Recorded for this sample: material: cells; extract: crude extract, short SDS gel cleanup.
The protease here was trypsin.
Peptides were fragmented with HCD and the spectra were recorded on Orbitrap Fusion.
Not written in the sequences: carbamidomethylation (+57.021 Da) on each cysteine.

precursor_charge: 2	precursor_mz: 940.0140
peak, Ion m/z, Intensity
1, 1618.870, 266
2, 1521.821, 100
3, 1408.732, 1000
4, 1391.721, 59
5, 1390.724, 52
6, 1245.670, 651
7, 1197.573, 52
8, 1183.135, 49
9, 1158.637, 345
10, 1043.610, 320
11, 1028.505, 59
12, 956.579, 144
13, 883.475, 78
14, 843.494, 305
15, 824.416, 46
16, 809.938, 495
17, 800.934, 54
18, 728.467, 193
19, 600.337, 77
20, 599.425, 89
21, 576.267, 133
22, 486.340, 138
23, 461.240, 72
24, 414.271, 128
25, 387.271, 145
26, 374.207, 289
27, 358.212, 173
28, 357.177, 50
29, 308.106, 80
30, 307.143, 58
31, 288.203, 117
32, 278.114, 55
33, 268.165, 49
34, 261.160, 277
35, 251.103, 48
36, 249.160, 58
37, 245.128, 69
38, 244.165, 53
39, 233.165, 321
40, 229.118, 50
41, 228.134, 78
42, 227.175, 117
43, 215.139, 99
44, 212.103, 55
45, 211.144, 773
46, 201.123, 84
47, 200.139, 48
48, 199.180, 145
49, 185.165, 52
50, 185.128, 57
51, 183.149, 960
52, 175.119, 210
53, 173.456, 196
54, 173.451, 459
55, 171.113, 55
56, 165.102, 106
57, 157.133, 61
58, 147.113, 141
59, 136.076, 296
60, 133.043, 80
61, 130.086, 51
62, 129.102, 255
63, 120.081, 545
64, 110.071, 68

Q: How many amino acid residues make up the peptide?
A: A total of 16 residues.

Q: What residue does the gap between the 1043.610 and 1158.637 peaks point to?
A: Observed 115.027, residue mass 115.027, matched to aspartate (D).

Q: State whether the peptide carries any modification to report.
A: Modifications to report: none.

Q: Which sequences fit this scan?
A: IFPIYSDSIDEIVVLR - almost certain

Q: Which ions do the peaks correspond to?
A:
imm. F: 120.081
imm. Y: 136.076
y1: 175.119
int. PI-CO: 183.149
int. SI: 201.123
int. PI: 211.144
int. ID: 229.118
a2: 233.165
int. FP: 245.128
int. YS: 251.103
b2: 261.160
y2: 288.203
b3: 358.212
int. PIY: 374.207
y3: 387.271
int. PIYS: 461.240
y4: 486.340
int. PIYSD: 576.267
y5: 599.425
y6: 728.467
y14-H2O++: 800.934
y14++: 809.938
y7: 843.494
y15++: 883.475
y8: 956.579
y9: 1043.610
y10: 1158.637
y11: 1245.670
y12-H2O: 1390.724
y12-H2O isotope: 1391.721
y12: 1408.732
y13: 1521.821
y14: 1618.870

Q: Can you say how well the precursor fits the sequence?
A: The theoretical m/z is 940.0142, which gives an error of -0.2 ppm.